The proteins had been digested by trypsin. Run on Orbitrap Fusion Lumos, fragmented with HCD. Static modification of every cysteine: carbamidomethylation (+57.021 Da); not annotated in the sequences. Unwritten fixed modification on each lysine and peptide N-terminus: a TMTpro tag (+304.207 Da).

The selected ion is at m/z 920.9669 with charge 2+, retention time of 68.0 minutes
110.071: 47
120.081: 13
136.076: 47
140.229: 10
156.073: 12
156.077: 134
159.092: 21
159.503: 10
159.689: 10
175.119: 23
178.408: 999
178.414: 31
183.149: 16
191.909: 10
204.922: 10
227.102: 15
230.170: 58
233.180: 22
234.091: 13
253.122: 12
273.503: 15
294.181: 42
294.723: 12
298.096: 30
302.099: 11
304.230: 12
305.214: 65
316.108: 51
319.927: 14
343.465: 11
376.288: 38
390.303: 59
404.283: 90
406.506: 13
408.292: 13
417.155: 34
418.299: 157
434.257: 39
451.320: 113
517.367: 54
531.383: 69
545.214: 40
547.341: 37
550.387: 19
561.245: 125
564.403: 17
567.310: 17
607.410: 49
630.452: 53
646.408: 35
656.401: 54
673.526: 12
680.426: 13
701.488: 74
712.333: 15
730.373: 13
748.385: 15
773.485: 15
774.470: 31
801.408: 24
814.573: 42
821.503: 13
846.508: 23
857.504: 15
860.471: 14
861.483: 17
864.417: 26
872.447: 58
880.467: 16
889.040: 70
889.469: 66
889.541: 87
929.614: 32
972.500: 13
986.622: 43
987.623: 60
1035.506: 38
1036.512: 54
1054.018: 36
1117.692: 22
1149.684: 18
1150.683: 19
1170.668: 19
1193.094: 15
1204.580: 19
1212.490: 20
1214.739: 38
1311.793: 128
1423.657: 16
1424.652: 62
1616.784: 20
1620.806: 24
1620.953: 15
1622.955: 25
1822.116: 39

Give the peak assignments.
* 156.077 = y1 +H
* 316.108 = y2 +C
* 417.155 = y3 +T
* 545.214 = y5 +GA
* 404.283 = b1 +V
* 517.367 = b2 +I
* 630.452 = b3 +L
* 701.488 = b4 +A
* 814.573 = b5 +L
* 986.622 = b7 +GD
* 1149.684 = b8 +Y
* 298.096 = y2-H2O
* 376.288 = a1
* 110.071 = imm(H)
* 136.076 = imm(Y)
* 305.214 = tag ion
* 1150.683 = b8 M+1

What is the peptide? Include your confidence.
1. VILALGDYM(+15.99)GATCH - 0.99